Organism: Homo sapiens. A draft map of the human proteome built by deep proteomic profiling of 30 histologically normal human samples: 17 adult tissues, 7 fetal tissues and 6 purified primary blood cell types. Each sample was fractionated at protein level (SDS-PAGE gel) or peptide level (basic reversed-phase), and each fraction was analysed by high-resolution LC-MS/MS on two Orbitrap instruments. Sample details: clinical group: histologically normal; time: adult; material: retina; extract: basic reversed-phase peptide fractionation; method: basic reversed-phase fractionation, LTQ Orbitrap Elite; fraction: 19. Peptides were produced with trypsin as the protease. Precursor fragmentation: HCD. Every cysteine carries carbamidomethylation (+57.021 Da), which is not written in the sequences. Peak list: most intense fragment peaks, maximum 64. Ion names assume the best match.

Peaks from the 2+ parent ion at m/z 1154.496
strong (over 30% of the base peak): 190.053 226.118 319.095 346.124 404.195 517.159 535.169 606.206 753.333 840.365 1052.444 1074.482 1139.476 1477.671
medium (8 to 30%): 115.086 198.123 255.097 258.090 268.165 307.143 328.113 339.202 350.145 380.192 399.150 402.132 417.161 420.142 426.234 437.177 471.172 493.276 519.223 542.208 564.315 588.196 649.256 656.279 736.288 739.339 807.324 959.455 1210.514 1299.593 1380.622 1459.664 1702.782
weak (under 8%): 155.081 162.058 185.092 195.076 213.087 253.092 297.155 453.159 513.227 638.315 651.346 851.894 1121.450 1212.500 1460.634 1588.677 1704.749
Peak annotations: y2 +CK (307.143) | y3 +P (404.195) | y4 +D (519.223) | y5 +H (656.279) | y6 +P (753.333) | y7 +S (840.365) | y9 +PD (1052.444) | y10 +S (1139.476) | y11 +A (1210.514) | y13 +GL (1380.622) | y14 +P (1477.671) | y14^2 (739.339) | y16 +PQ (1702.782) | y16^2 (851.894) | b1 +[Acetyl]-M[Oxidation] (190.053) | b2 +E (319.095) | b3 +T (420.142) | b4 +D (535.169) | b5 +A (606.206) | y14-H2O (1459.664) | y14-NH3 (1460.634) | b2-CH4SO (255.097) | b3-H2O (402.132) | b4-CH4SO (471.172) | b4-H2O (517.159) | b5-CH4SO (542.208) | b5-H2O (588.196) | a1 (162.058) | internal-PG (155.081) | internal-SP (185.092) | internal-PQ-CO (198.123) | internal-PD (213.087) | internal-PQ (226.118) | internal-HD (253.092) | internal-PC (258.090) | internal-PGL (268.165) | internal-APQ (297.155) | internal-ETD-H2O (328.113) | internal-PGLA (339.202) | internal-ETD (346.124) | internal-PHD (350.145) | internal-PQPG (380.192) | internal-ETDA (417.161) | internal-PGLAS (426.234) | internal-DSPH (437.177) | internal-PQPGL (493.276) | internal-PQPGLA (564.315) | internal-PDSPHD (649.256)
Suggested sequence: [Acetyl]-M[Oxidation]ETDAPQPGLASPDSPHDPCK 0.99
Chemical formula: C95H146N26O37S2
Theoretical neutral mass: 2306.9784 Da
Matched intensity: 85%
From protein: RNA-binding protein Musashi homolog 1 (MSI1, O43347)
Observed mass: 2306.977 Da